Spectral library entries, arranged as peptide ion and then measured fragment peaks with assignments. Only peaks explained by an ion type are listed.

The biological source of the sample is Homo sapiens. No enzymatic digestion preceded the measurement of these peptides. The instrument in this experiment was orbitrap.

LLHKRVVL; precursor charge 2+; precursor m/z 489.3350
'72.082','7' "imm V"
'84.082','14' "imm K-NH3"
'86.097','48' "imm L/I"
'110.072','30' "imm H"
'112.087','2' "imm R-NH3"
'132.102','6' "y1"
'199.181','23' "a2"
'227.176','4' "b2"
'231.171','2' "y2"
'251.151','4' "int(LH)"
'266.161','3' "int(HK)"
'346.225','2' "b3-H2O"
'364.235','8' "b3"
'374.250','1' "b6++"
'483.340','3' "int(KRVV)"
'486.340','9' "y4"
'614.436','32' "y5"
'747.498','1' "b6"
'751.494','100' "y6"
'864.581','19' "y7"
Confidence: 99%

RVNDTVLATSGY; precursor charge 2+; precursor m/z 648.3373
'136.076','100' "imm Y"
'145.061','7' "int(SG)"
'161.092','3' "int(TS-CO)"
'171.077','9' "int(TS-H2O)"
'173.129','4' "int(TV-CO)"
'182.082','74' "y1"
'185.129','2' "int(LA)"
'189.087','7' "int(TS)"
'201.124','4' "int(TV)"
'228.099','8' "int(TSG-H2O)"
'239.103','33' "y2"
'246.109','2' "int(TSG)"
'308.123','2' "y3-H2O"
'326.135','17' "y3"
'343.187','2' "b6++"
'409.176','3' "y4-H2O"
'427.182','5' "y4"
'480.209','3' "y5-H2O"
'485.245','20' "b4"
'586.293','9' "b5"
'657.367','8' "a6"
'667.350','2' "b6-H2O"
'685.362','77' "b6"
'770.454','17' "a7"
'781.429','2' "b7-NH3"
'798.449','76' "b7"
'869.487','59' "b8"
'942.538','6' "a9"
'952.523','7' "b9-H2O"
'970.534','22' "b9"
'1057.575','4' "b10"
'1096.562','2' "b11-H2O"
'1114.583','35' "b11"
Confidence: 99%

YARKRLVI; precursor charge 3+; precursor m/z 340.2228
'72.080','15' "imm V"
'84.082','5' "imm K-NH3"
'86.097','100' "imm L/I"
'112.088','2' "imm R-NH3"
'132.102','24' "y1"
'136.076','77' "imm Y"
'207.113','3' "a2"
'329.693','2' "b5-NH3++"
'386.234','2' "b6-NH3++"
'392.779','2' "y6++"
'435.770','1' "b7-NH3++"
'675.405','12' "b5"
'760.495','11' "a6"
'788.493','11' "b6"
'838.560','4' "y7-NH3"
'855.591','44' "y7"
'859.564','58' "a7"
'887.559','18' "b7"
'1018.651','22' "p"
Confidence: 99%